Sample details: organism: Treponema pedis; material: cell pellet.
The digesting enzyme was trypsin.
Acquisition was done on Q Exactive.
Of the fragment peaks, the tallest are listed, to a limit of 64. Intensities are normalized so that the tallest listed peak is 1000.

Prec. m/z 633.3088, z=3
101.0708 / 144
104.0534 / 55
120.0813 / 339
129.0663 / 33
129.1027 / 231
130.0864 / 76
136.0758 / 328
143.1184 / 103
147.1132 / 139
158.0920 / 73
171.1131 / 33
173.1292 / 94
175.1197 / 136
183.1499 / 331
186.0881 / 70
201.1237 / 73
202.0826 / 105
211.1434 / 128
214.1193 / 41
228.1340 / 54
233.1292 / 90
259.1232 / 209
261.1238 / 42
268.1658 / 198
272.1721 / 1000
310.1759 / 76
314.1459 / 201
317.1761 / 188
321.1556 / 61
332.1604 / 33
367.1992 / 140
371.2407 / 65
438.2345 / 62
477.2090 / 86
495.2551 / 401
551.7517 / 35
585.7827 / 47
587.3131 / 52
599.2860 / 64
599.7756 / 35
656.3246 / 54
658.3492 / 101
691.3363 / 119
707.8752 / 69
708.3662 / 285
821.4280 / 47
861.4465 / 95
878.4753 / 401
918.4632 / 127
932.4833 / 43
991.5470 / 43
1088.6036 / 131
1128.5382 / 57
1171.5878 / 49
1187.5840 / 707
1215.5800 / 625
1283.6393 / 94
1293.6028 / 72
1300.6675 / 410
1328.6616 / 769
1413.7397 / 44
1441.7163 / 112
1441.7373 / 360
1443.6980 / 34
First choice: NAQYIFQDPYASLDPR
Reliability: 99%
PTMs: none
Formula: C86H124N22O27
Precursor mass error: +2.1 ppm
Matched intensity: 27%
Bonds covered: 9 of 15
Neutral mass: 1896.905 Da
Order not fixed by the main ion series: N1-A2, I5-D8, S12-D14
Fragment annotation:
272.1721 → y2+
120.0813 → F immonium
136.0758 → Y immonium
314.1459 → b3+
101.0708 → Q immonium
175.1197 → y1+
918.4632 → y8+
658.3492 → y6+
477.2090 → b4+
158.0920 → a2+
1293.6028 → b11-H2O+
186.0881 → b2+
587.3131 → y5+
821.4280 → y7+
332.1604 → int PYA